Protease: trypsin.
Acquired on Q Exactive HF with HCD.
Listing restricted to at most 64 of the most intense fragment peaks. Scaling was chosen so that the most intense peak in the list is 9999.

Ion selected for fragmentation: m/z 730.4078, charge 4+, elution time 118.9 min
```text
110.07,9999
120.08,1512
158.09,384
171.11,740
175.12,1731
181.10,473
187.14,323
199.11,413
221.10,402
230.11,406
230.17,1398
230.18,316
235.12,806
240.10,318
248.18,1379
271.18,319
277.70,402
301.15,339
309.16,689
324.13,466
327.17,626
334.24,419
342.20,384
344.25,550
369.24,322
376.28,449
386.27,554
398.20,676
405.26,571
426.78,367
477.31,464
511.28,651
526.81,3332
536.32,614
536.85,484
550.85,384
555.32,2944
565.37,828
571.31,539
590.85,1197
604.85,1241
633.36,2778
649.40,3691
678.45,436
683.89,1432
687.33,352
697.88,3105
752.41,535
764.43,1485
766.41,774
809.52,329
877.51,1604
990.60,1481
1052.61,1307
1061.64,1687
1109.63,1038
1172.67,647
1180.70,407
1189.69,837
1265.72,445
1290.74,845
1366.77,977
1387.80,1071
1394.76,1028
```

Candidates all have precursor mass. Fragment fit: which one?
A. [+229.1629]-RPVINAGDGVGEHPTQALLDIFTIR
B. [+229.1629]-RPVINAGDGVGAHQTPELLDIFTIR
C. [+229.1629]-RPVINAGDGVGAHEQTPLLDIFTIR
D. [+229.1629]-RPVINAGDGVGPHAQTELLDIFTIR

Answer: A
Matched b and y ions stand at 24 for A, 16 for B, 16 for C and 16 for D.

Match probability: 0.99
Fragment ions:
175.12: y1
536.32: y4
649.40: y5
764.43: y6
877.51: y7
990.60: y8
1061.64: y9
1189.69: y10
1290.74: y11
1387.80: y12
386.27: b1
809.52: b5
405.26: b5++
1052.61: b8
526.81: b8++
1109.63: b9
555.32: b9++
604.85: b10++
1265.72: b11
633.36: b11++
1394.76: b12
697.88: b12++
766.41: b13++
511.28: b13+++
158.09: y1-NH3
271.18: y2-NH3
1172.67: y10-NH3
565.37: b3-NH3
678.45: b4-NH3
1366.77: a12
171.11: internal PT-CO
181.10: internal PT-H2O
199.11: internal PT
230.11: internal TQ
235.12: internal HP
301.15: internal TQA
309.16: internal PTQ-H2O
324.13: internal GEH
327.17: internal PTQ
342.20: internal LLD
398.20: internal PTQA
110.07: immonium H
120.08: immonium F
230.17: intact tag